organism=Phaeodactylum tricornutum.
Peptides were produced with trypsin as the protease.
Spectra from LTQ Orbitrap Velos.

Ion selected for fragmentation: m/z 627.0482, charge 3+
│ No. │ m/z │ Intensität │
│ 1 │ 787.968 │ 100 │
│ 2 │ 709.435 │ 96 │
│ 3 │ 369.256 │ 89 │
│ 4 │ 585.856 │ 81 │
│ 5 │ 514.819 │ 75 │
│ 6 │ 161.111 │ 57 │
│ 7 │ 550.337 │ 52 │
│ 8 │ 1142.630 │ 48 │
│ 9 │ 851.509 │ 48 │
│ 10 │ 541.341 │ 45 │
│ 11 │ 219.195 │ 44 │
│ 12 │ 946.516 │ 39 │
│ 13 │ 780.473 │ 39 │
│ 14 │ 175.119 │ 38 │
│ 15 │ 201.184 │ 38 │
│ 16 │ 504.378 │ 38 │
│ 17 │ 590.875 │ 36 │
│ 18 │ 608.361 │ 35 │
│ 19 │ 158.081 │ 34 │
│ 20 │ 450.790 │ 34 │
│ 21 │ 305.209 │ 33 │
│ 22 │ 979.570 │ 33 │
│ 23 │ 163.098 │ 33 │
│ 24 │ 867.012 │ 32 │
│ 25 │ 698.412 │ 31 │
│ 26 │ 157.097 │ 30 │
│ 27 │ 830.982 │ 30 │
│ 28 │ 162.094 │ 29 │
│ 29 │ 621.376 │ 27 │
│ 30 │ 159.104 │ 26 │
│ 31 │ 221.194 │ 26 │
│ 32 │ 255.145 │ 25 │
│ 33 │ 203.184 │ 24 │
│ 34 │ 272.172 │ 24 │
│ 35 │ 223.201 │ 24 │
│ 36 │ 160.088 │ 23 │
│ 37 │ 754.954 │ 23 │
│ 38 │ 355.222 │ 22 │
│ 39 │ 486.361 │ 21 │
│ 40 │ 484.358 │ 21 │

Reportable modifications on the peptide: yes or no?
Yes. Modification entry: an iTRAQ 8-plex tag on the N-terminus and an iTRAQ 8-plex tag on K1.

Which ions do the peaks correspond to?
175.12 y1+ +R, 272.17 y2+ +P, 709.44 y6+, 355.22 y6++, 780.47 y7+ +A, 851.51 y8+ +A, 979.57 y9+ +Q, 1142.63 y10+ +Y, 369.26 b1++ +[+304.2054]-K[+304.2054], 450.79 b2++ +Y, 514.82 b3++ +Q, 550.34 b4++ +A, 585.86 b5++ +A, 698.41 b7++ +PQ, 754.95 b8++ +L, 255.15 y2-NH3+, 541.34 b4-H2O++, 621.38 parent-NH3+++

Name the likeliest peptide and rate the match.
[+304.2054]-K[+304.2054]YQAAPQLVPR
Probability correct: 99%

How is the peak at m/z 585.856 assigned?
mz=585.856; ion=b5++; description=the first 5 residues (KYQAA), charge 2+

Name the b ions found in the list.
b1, b2, b3, b4, b5, b7 and b8.